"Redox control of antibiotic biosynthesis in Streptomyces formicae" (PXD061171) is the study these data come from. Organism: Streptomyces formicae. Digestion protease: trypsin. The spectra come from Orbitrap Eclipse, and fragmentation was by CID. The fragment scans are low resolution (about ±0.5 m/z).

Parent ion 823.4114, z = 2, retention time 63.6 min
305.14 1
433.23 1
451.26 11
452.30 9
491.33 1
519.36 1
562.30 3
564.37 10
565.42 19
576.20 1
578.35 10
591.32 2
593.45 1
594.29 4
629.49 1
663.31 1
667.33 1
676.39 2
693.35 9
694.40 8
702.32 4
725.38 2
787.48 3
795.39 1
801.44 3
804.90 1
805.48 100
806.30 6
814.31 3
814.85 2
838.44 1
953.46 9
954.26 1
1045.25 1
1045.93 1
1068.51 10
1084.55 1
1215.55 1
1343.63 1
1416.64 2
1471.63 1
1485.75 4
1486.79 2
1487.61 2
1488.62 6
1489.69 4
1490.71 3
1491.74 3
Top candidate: (tmtpro)-GAEYLDDFQQR
Reliability: very high
Mods: a TMTpro tag on the N-terminus | Share of listed intensity explained: 19% | Cleavages seen: 8 of 10 | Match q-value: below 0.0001 | From protein: Putative transcriptional regulator (KY5_3559c, A0A291QAQ6) | Position in protein: 430-440 | Residues the ladder does not order: G1-A2, Q10-R11
Explained peaks: 578.35: y4, 1068.51: b7, 693.35: y5, 953.46: b6, 814.31: precursor-H2O^2+, 562.30: b3, 725.38: b4, 676.39: y5-NH3, 1343.63: b9, 1215.55: b8, 433.23: b2, 838.44: b5, 954.26: b6 13C